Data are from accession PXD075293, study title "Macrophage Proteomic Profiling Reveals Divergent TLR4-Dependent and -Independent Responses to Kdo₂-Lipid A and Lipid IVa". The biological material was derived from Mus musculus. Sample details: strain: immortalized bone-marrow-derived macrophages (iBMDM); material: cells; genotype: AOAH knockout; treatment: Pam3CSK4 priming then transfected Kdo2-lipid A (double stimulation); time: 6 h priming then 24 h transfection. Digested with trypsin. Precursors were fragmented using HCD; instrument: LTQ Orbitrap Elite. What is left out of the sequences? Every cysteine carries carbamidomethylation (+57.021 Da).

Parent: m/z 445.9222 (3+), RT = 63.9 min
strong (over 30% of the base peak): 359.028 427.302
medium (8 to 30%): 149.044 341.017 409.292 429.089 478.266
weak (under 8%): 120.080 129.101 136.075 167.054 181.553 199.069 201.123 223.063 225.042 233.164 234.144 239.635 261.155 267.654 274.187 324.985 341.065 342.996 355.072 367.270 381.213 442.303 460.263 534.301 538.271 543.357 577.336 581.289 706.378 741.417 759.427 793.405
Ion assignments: {"y(2)": 234.144, "y(3)": 381.213, "y(4)": 478.266, "y(4)++": 239.635, "y(5)": 577.336, "y(6)": 706.378, "y(7)": 793.405, "b(4)": 442.303, "b(5)": 543.357, "b(7)": 759.427, "y(1)-H2O": 129.101, "y(4)-H2O": 460.263, "b(7)-H2O": 741.417, "imm(F)": 120.080}
Matches:
  KITVTSEVPFSK | very likely
Chemical formula: C61H102N14O19
Calculated mass: 1334.7446 Da
Share of listed intensity explained: 14%
Backbone bonds with an ion: 7 of 11
Measured neutral mass: 1334.745 Da
Order taken from the database: K1-V4, S11-K12